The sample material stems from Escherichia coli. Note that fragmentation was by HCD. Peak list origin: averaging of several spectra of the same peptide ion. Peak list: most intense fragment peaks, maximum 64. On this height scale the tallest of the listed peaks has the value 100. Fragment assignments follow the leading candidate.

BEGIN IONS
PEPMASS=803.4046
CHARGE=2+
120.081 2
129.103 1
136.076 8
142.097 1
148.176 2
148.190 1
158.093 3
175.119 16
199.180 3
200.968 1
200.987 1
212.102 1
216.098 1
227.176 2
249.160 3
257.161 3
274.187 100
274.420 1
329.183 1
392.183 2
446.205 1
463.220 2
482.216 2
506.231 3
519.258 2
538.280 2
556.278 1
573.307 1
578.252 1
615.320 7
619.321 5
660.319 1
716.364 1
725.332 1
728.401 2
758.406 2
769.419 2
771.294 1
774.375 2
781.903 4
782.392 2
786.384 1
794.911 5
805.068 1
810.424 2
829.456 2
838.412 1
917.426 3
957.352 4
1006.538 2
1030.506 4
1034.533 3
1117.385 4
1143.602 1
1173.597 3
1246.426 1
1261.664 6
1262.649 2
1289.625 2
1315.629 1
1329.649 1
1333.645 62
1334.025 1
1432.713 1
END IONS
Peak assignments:
175.119 → y1 +R
660.319 → y5
917.426 → y7 +EQ
1030.506 → y8 +L
1143.602 → y9 +I
1329.649 → y11 +DA
392.183 → b3 +YLD
463.220 → b4 +A
158.093 → y1-NH3
249.160 → a2
136.076 → imm Y
Ranked matches:
1) YLDAILEQYHQGR, almost certain, 99%
Theoretical neutral mass: 1604.7947 Da
Explained intensity: 14%
Backbone bonds with an ion: 7 of 12
Protein match: Inner membrane protein YccS (yccS, P75870)
Position in protein: 553-565
Order not fixed by the main ion series: Y1-L2, E7-Q8, Y9-G12